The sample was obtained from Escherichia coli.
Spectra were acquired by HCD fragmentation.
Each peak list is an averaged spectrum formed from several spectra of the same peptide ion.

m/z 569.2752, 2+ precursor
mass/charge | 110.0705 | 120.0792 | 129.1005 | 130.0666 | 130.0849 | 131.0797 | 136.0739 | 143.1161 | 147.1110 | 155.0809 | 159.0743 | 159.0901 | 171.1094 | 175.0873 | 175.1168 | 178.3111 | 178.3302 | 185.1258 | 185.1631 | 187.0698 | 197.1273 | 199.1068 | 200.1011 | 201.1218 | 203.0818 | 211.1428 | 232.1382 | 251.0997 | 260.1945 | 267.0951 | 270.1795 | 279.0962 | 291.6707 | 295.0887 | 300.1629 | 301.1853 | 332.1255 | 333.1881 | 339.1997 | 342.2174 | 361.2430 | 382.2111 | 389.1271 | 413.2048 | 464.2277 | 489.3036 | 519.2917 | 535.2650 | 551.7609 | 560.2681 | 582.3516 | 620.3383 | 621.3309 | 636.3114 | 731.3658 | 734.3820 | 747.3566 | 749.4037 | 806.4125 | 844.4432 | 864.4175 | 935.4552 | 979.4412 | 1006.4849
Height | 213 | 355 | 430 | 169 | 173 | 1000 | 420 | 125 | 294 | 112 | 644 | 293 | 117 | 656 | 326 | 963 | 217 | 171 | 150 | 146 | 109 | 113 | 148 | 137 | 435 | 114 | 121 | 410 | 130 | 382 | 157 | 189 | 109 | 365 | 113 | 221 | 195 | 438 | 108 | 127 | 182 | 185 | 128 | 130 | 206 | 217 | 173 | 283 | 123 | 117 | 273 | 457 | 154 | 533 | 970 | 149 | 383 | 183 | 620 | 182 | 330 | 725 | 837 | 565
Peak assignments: {"y1": 147.1110, "y2": 260.1945, "y3": 361.2430, "y4": 489.3036, "y5": 620.3383, "y6": 806.4125, "y7": 935.4552, "y8": 1006.4849, "b2": 203.0818, "b3": 332.1255, "y1-H2O": 129.1005, "y1-NH3": 130.0849, "a2": 175.0873, "p-H2O^2+": 560.2681, "W immonium": 159.0901, "y5 iso1": 621.3309}
Matches:
  MAEWMQTLK 99%
Modified residues: none; Theoretical neutral mass: 1136.5358 Da; Bonds covered: 8 of 8; Protein match: Multifunctional conjugation protein TraI (traI, P14565); Protein positions: 274-282; Order taken from the database: none